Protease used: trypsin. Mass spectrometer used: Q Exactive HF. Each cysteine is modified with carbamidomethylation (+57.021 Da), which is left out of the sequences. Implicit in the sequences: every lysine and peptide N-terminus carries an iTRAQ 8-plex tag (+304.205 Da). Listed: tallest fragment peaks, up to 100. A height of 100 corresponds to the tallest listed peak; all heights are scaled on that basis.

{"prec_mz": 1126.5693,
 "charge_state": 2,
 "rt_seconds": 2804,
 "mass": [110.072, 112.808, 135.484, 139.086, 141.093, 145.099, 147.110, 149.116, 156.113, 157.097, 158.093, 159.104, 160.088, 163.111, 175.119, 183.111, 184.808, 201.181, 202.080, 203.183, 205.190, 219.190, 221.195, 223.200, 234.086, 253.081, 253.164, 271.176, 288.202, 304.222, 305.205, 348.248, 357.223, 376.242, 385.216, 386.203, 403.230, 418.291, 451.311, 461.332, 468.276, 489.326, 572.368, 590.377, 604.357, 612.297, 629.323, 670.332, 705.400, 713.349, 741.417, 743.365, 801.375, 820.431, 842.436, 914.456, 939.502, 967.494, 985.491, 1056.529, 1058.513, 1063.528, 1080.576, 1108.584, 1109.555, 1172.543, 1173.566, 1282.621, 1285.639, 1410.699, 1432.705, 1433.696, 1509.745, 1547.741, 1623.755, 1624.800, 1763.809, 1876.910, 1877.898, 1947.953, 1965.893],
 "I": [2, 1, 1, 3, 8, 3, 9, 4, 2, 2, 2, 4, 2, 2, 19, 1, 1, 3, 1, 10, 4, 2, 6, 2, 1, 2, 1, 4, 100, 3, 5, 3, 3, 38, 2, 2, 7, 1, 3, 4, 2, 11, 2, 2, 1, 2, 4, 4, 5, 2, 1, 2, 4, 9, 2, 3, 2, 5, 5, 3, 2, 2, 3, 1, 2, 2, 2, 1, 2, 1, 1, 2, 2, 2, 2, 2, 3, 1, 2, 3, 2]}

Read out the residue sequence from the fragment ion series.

The 2+ precursor at m/z 1126.5693 corresponds to a neutral mass of 2251.124 Da.

y series | from C-terminus | start H2O + H+ (19.018):
y1 175.119: +156.101 = R
y2 288.202: +113.083 = L/I
y3 403.230: +115.028 = maybe D
y5 629.323: +226.093 = a gap consistent with E + P
y6 743.365: +114.042 = N
y7 842.436: +99.071 = V
y9 1058.513: +216.077 = a gap consistent with D + T, or E + S
y10 1172.543: +114.030 = N
y11 1285.639: +113.096 = L/I
y12 1432.705: +147.066 = F
y13 1547.741: +115.036 = D
y15 1763.809: +216.068 = a gap consistent with D + T, or E + S
y16 1876.910: +113.101 = L/I
How far from the last y ion to MH+? 375.22 = A with the terminal +304.21

Reading from the N-terminal end, the b series starts at a proton (1.007):
b1 376.242: +375.235 = A with the terminal +304.21
b2 489.326: +113.084 = L/I
b3 590.377: +101.051 = T
b4 705.400: +115.023 = D
b5 820.431: +115.031 = D
b6 967.494: +147.063 = F
b7 1080.576: +113.082 = L/I
b ion 1410.699: +330.123 = an unresolved gap

So far the sequence reads ALTDDFLN{216.077}VN{226.093}{115.028}LR, with masses in place of the unread parts. Read L as L or I.

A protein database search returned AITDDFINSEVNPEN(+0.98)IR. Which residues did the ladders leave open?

SE weighs 216.075, for the gap of 216.077.
PE weighs 226.095, for the gap of 226.093.
N(+0.98) weighs 115.027, for the gap of 115.028.
Whole peptide: calculated 2251.128 Da, measured 2251.124.

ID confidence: almost certain
Peak assignments: 288.202 y2, 376.242 b1, 175.119 y1, 489.326 b2, 820.431 b5, 403.230 y3, 705.400 b4, 967.494 b6, 461.332 a2, 271.176 y2-NH3, 629.323 y5, 1080.576 b7, 348.248 a1, 1763.809 y15, 158.093 y1-NH3, 842.436 y7, 385.216 y3-H2O, 1509.745 b11, 1433.696 y12 iso1, 612.297 y5-NH3, 1877.898 y16 iso1, 590.377 b3, 1172.543 y10, 1058.513 y9, 1547.741 y13, 572.368 b3-H2O, 1285.639 y11, 939.502 a6, 743.365 y6, 386.203 y3-NH3, 1876.910 y16, 1432.705 y12, 1410.699 b10, 202.080 int. NS